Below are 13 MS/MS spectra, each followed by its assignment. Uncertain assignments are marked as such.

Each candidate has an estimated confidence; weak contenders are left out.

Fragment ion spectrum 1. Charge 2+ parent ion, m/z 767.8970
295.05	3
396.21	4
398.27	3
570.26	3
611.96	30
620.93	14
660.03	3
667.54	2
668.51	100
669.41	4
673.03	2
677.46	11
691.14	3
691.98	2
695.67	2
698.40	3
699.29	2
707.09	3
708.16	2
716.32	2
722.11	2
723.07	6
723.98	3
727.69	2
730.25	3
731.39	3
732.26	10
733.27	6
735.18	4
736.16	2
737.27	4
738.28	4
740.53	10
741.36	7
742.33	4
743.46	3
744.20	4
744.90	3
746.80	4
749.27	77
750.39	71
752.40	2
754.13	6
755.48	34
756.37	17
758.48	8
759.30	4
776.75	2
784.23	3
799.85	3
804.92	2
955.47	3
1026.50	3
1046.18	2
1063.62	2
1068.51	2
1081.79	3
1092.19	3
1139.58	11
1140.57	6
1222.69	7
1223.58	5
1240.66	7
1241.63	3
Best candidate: AALAAGNWAEALTLY
Confidence: fairly high
Also possible: none close
Precursor error: -2.1 ppm | Intensity explained: 18% | Residues the ladder does not order: A1-A5, G6-W8, A9-E10, L14-Y15
Peak identities: y(2) = 295.05; y(3) = 396.21; b(5) = 398.27; b(8) = 755.48; b(8) iso1 = 756.37; b(10) = 955.47; b(11) = 1026.50; y(9)-NH3 = 1063.62; b(12) = 1139.58; b(12) iso1 = 1140.57; b(13)-H2O = 1222.69; b(13) = 1240.66; b(13) iso1 = 1241.63

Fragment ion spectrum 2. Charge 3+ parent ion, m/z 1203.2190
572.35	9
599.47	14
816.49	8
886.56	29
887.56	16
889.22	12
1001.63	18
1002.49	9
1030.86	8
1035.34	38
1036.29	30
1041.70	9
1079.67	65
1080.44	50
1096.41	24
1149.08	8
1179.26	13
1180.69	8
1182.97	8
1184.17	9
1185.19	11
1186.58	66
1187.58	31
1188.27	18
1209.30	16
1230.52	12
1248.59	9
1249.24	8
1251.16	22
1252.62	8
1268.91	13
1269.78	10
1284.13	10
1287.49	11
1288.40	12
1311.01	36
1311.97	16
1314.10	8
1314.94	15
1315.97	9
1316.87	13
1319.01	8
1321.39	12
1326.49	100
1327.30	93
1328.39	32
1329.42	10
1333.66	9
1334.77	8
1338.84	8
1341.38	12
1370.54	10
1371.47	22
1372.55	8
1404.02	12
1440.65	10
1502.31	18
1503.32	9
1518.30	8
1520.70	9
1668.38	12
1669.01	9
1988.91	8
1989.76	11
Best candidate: QLFSQPVGLASWADDEDDDFTAPVDAGWTQ(+0.98)APR with an M+1 precursor
Confidence: medium
Also possible: QLFSQPVGLASWADDEDDDFTAPVDAGWTQAPR with an M+2 precursor (very low)
Peak identities under the best match: y(7) = 816.49; b(10) = 1041.70; y(12)-NH3 = 1252.62; y(24)++ = 1319.01; y(13) = 1370.54; y(26)++ = 1404.02; y(28)++ = 1502.31; b(31)++ = 1668.38

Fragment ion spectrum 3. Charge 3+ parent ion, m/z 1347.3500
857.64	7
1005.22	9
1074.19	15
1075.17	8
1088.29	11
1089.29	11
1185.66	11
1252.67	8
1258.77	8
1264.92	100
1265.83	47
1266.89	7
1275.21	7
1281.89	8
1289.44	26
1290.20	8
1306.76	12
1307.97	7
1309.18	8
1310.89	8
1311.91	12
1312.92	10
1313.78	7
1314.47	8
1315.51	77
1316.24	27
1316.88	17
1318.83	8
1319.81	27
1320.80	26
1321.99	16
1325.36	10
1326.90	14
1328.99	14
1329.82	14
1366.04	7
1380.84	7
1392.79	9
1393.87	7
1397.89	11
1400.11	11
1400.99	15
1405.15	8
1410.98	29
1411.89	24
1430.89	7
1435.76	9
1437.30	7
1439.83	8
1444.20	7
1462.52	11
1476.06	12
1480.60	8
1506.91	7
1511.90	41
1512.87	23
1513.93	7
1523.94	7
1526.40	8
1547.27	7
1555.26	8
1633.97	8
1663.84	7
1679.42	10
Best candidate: GGPLSLTSPDMLAAVTPPVQGVQLSVMQFMENPDAATLR with an M+1 precursor
Confidence: low
Also possible: none close
Peak identities: y(8) = 857.64; y(11) or y(23)++ = 1264.92; b(14) = 1311.91; b(14) iso1 = 1312.92; y(24)++ = 1315.51; y(12) = 1392.79; y(12) iso1 = 1393.87; b(15) = 1410.98; b(15) iso1 = 1411.89; y(13)-NH3 = 1506.91; b(16) = 1511.90; b(16) iso1 = 1512.87; y(13) = 1523.94

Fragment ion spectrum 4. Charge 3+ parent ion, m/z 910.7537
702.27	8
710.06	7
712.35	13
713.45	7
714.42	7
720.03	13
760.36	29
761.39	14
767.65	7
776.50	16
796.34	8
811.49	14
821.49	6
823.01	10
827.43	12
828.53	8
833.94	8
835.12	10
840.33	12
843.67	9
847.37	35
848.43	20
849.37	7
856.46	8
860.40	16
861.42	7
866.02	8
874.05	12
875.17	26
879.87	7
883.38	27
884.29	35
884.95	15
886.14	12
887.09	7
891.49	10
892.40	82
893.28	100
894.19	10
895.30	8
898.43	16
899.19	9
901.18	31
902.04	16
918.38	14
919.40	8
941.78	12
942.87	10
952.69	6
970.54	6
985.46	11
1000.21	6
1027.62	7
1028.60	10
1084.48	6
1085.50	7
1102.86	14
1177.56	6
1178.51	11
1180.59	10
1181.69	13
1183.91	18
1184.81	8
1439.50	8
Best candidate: LPPC(+57.02)MLDPC(+57.02)PAGEIC(+57.02)VASPNWSTR with an M+2 precursor
Confidence: fairly high
Also possible: none close
Intensity explained: 23% | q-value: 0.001 | Protein match: EGF-like domain-containing protein (CHLRE_12g489300v5, A0A2K3D287) | Residues: 233-256 | Species: Chlamydomonas reinhardtii | Residues the ladder does not order: L1-L6, P8-C9, P10-E13, P19-R24
Peak identities: b(6) = 712.35; b(6) iso1 = 713.45; b(13)++ = 720.03; y(6) = 760.36; y(6) iso1 = 761.39; b(14)++ = 776.50; y(15)++ = 823.01; b(7) = 827.43; b(7) iso1 = 828.53; y(7) = 847.37; y(7) iso1 = 848.43; b(15)++ = 856.46; y(8) = 918.38; y(8) iso1 = 919.40; b(9) = 1084.48; y(10) = 1177.56

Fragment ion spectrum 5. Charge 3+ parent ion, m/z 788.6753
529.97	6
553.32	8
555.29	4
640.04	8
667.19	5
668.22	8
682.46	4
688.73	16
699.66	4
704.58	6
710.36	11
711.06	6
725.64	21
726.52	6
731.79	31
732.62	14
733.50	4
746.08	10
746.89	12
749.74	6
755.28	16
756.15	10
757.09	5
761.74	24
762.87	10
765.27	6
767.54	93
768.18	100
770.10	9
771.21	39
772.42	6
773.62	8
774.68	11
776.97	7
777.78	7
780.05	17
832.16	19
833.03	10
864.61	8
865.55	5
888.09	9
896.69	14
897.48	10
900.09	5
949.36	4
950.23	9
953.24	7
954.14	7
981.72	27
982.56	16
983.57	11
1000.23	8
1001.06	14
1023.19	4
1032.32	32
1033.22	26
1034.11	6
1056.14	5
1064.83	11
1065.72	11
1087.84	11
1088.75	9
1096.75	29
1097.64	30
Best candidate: TAETGLEAEKM(+15.99)EGGMEDM(+31.99)MKK
Confidence: very low
Also possible: TAETGLEAEKM(+15.99)EGGMEDMM(+31.99)KK (very low); TAETGLEAEKM(+15.99)EGGM(+31.99)EDMMKK (very low)
Peak identities under the best match: b(14)++ = 711.06; y(12)++ = 731.79; b(8)-H2O or y(20)+++ = 755.28; b(15)-H2O++ = 767.54; y(14)++ or b(16)-H2O++ = 832.16; y(15)++ = 896.69; y(17)++ = 981.72; y(18)++ = 1032.32; y(19)++ = 1096.75

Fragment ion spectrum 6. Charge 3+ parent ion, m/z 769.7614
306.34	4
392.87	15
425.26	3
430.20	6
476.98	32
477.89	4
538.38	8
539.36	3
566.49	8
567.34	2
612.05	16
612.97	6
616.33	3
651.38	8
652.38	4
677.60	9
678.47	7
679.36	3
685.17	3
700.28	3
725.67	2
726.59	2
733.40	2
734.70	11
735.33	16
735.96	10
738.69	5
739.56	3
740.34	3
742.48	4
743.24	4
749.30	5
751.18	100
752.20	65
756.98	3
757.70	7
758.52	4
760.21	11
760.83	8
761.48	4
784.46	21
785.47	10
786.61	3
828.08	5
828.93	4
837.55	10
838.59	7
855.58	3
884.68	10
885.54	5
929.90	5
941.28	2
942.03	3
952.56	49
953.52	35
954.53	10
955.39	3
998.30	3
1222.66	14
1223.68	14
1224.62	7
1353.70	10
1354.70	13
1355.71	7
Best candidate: VLVLILDAPAC(+57.02)GMPAPASVPSVK with an M+2 precursor
Confidence: fairly high
Also possible: none close
Intensity explained: 44% | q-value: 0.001 | Protein match: Peptidase M11 gametolysin domain-containing protein (CHLRE_09g388350v5, A0A2K3DDN6) | Residues: 212-234 | Species: Chlamydomonas reinhardtii | Residues the ladder does not order: V1-L4, D7-A8, P9-G12, P16-A17, S18-V19, P20-K23
Peak identities: y(8)++ = 392.87; b(4) = 425.26; y(4) = 430.20; y(10)++ = 476.98; b(5) = 538.38; b(5) iso1 = 539.36; b(12)++ = 612.05; y(6) = 616.33; b(13)++ or y(14)-H2O++ = 677.60; y(15)++ = 735.33; y(8) = 784.46; y(8) iso1 = 785.47; y(17)++ = 828.08; b(8) = 837.55; y(9) = 855.58; y(18)++ = 884.68; y(10) = 952.56; y(10) iso1 = 953.52; b(12) = 1222.66; b(13) = 1353.70; y(14)-NH3 = 1354.70; y(14)-NH3 iso1 = 1355.71

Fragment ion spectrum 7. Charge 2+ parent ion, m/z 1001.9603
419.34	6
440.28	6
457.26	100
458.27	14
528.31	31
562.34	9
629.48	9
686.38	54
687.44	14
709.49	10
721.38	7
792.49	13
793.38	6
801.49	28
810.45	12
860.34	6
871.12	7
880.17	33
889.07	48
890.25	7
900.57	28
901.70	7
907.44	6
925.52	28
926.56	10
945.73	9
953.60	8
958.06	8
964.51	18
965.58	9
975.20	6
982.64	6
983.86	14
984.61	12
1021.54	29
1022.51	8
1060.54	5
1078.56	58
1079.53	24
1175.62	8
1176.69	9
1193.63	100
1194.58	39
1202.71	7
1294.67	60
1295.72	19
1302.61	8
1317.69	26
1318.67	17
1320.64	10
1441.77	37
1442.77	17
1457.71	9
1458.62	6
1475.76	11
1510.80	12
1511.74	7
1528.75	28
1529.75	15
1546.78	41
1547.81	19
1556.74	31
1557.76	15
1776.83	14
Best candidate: LIGYDFTN(+0.98)GGYDGTAPANR
Confidence: high
Also possible: none close
Precursor error: -0.4 ppm | Intensity explained: 87% | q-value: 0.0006 | Protein match: Flagellar associated protein (CHLRE_12g487700v5, A0A2K3D2B3) | Residues: 458-476 | Species: Chlamydomonas reinhardtii | Residues the ladder does not order: P16-R19
Peak identities: a(4) = 419.34; y(4)-NH3 = 440.28; y(4) = 457.26; y(4) iso1 = 458.27; y(5) = 528.31; b(5) = 562.34; y(6) = 629.48; y(7) = 686.38; y(7) iso1 = 687.44; b(6) = 709.49; y(14)++ = 721.38; b(7)-H2O = 792.49; b(7)-H2O iso1 = 793.38; y(8) = 801.49; b(7) = 810.45; y(16)++ = 860.34; y(17)-H2O++ = 880.17; y(17)++ = 889.07; b(8)-H2O = 907.44; b(8) = 925.52; b(8) iso1 = 926.56; y(18)++ = 945.73; y(9) = 964.51; y(9) iso1 = 965.58; b(9) = 982.64; y(10) = 1021.54; y(11)-H2O = 1060.54; y(11) = 1078.56; y(11) iso1 = 1079.53; y(12)-H2O = 1175.62; y(12) = 1193.63; y(12) iso1 = 1194.58; b(11) = 1202.71; y(13) = 1294.67; y(13) iso1 = 1295.72; b(12) = 1317.69; b(12) iso1 = 1318.67; y(14) = 1441.77; y(14) iso1 = 1442.77; b(14)-H2O = 1457.71; b(14) = 1475.76; b(15)-H2O = 1528.75; b(15) = 1546.78; b(15) iso1 = 1547.81; y(15) = 1556.74; y(15) iso1 = 1557.76; y(17) = 1776.83

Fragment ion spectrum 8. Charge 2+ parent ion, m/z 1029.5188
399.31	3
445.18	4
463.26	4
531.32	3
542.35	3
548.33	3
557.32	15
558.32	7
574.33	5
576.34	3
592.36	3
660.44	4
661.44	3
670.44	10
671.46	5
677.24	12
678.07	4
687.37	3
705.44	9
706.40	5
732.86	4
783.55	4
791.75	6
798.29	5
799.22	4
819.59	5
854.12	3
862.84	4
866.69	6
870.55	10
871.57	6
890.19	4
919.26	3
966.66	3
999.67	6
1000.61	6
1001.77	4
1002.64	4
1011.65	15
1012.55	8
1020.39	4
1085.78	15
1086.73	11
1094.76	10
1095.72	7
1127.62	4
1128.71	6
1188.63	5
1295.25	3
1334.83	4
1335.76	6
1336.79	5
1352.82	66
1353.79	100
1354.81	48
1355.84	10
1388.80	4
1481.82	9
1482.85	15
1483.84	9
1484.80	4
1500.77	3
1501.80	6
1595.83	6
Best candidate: YGLELEPQ(+0.98)QESLLGTHSR
Confidence: low
Also possible: YGLELEPQQ(+0.98)ESLLGTHSR (very low)
Protein match: non-specific serine/threonine protein kinase (CHLRE_16g665600v5, A8JF80) | Residues: 264-281 | Species: Chlamydomonas reinhardtii
Peak identities under the best match: y(3) = 399.31; b(4)-H2O = 445.18; b(4) = 463.26; a(5) = 548.33; y(5) = 557.32; b(5) = 576.34; y(6) = 670.44; y(6) iso1 = 671.46; y(12)++ or a(6) = 677.24; b(6)-H2O = 687.37; b(6) = 705.44; b(6) iso1 = 706.40; y(7) = 783.55; y(8) = 870.55; y(8) iso1 = 871.57; y(9) = 999.67; y(10) = 1127.62; b(10) = 1188.63; y(12)-H2O = 1335.76; y(12) = 1353.79; y(12) iso1 = 1354.81; b(12) = 1388.80; y(13) = 1482.85; b(13) = 1501.80; y(14) = 1595.83

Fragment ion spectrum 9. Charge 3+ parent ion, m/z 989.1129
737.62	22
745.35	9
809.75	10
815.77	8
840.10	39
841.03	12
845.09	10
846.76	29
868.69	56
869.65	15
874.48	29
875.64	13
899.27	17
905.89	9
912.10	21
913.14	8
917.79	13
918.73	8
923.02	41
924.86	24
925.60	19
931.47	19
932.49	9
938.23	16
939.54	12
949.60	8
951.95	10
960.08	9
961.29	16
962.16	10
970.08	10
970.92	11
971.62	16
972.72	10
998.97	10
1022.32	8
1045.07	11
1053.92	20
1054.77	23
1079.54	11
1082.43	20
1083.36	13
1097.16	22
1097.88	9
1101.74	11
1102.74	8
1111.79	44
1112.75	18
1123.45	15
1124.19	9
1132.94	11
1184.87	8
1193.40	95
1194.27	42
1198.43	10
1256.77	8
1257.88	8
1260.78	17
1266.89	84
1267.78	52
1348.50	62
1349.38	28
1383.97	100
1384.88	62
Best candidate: VVAYFYDEEIGNYC(+57.02)YGGGNPMRPHR with an M+1 precursor
Confidence: medium
Also possible: none close
Peak identities: y(14)++ = 840.10; y(15)++ = 868.69; y(23)+++ = 923.02; y(18)++ = 1053.92; y(19)++ = 1111.79; y(20)++ = 1193.40; y(21)++ = 1266.89; y(22)++ = 1348.50; y(23)++ = 1383.97

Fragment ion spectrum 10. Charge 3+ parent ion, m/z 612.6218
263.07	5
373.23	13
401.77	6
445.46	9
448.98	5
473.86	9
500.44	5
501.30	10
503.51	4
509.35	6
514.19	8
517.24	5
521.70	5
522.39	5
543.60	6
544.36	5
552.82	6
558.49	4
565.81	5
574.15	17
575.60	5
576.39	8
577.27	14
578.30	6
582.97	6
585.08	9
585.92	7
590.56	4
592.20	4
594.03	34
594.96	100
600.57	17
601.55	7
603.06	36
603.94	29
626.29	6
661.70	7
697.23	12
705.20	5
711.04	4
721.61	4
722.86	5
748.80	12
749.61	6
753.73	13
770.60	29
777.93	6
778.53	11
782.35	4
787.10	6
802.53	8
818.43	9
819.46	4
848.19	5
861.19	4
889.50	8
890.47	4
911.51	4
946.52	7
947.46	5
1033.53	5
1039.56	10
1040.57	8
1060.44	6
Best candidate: MMIAEELAGSWDQPTR with an M+1 precursor
Confidence: high
Also possible: none close
Intensity explained: 16% | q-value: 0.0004 | Protein match: Eukaryotic translation initiation factor 3 subunit C (CHLRE_04g217550v5, A0A2K3DTD5) | Species: Chlamydomonas reinhardtii | Residues the ladder does not order: I3-E5, A8-S10, W11-D12, P14-R16
Peak identities: b(2) = 263.07; y(3) = 373.23; b(8)++ or y(7)++ = 445.46; y(8)++ or b(9)++ = 473.86; y(4) = 501.30; y(9)++ = 509.35; y(10)++ = 565.81; b(5) = 576.39; y(14)++ = 787.10; y(6) = 802.53; b(7) = 818.43; b(7) iso1 = 819.46; y(7) or b(8) = 889.50; b(10) = 1033.53

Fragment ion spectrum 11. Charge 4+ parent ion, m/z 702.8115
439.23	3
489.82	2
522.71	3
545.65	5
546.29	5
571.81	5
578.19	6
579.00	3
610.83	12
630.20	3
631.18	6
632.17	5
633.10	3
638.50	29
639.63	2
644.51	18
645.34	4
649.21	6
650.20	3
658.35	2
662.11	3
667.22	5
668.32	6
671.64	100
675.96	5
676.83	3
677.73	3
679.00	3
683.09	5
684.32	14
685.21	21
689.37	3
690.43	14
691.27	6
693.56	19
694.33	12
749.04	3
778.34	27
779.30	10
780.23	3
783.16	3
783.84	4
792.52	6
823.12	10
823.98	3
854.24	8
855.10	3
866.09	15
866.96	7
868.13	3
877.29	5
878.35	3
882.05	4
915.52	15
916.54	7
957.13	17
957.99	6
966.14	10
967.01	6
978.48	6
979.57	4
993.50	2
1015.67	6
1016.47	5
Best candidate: RNDDEDAKEEMYSFVTVAEDQSTK with an M+1 precursor
Confidence: medium
Also possible: none close
Peak identities: y(5) = 578.19; y(5) iso1 = 579.00; b(15)+++ = 610.83; b(5) = 630.20; b(16)+++ = 644.51; b(17)-H2O+++ or b(17)-NH3+++ = 671.64; y(7) = 778.34; y(7) iso1 = 779.30; b(22)+++ = 854.24; b(14)++ = 866.09; b(15)++ = 915.52; b(16)-H2O++ = 957.13; b(16)++ = 966.14; y(9) = 978.48; y(9) iso1 = 979.57

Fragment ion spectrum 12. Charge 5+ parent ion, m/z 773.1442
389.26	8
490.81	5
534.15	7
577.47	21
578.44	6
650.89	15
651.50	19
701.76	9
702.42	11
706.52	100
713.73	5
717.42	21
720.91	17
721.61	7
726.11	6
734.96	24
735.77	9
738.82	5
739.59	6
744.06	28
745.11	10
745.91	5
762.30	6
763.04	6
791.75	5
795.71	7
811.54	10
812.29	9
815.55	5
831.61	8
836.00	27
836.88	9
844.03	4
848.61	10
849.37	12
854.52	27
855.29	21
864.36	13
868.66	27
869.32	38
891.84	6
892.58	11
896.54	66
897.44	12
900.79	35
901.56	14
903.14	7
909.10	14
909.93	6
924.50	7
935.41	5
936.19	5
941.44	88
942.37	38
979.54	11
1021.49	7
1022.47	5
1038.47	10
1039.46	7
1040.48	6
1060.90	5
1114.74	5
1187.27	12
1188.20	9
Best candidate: FLQMC(+57.02)DENPYEMPHHDEAQWFSGGHLGTQIQR with an M+3 precursor
Confidence: fairly high
Also possible: FLQMC(+57.02)DEN(+0.98)PYEMPHHDEAQWFSGGHLGTQIQR with an M+2 precursor (very low)
Intensity explained: 27% | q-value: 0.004 | Protein match: 2-oxoglutarate dehydrogenase, mitochondrial (CHLRE_12g537200v5, A0A2K3D581) | Residues: 792-823 | Species: Chlamydomonas reinhardtii | Residues the ladder does not order: F1-Q3, M4-E7, M12-Q19, S22-H25, G27-R32
Peak identities under the best match: b(3) = 389.26; y(11)++ = 577.47; y(12)++ = 650.89; y(6) = 702.42; y(13)++ = 744.06; y(21)+++ = 811.54; y(7) = 815.55; y(22)+++ = 854.52; y(23)+++ = 909.10; b(7) = 924.50; y(24)+++ = 941.44; b(8) = 1038.47; b(8) iso1 = 1039.46; b(19)++ = 1187.27

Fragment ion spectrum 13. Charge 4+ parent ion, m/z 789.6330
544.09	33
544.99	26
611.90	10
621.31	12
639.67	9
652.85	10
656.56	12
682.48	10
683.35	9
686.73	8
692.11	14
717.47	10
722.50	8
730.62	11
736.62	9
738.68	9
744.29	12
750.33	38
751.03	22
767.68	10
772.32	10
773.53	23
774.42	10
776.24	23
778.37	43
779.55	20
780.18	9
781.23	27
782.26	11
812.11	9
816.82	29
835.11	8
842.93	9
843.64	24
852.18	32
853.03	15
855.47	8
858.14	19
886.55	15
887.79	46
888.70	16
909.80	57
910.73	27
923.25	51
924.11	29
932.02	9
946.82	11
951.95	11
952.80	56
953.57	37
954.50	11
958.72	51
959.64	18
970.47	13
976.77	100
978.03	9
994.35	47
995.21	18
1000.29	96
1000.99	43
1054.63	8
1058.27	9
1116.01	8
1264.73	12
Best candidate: unidentified

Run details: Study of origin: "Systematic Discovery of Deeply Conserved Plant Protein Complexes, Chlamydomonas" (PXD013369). Species sampled: Chlamydomonas reinhardtii. The protein sample was treated with trypsin for digestion. The fragment scans are low resolution (about ±0.5 m/z).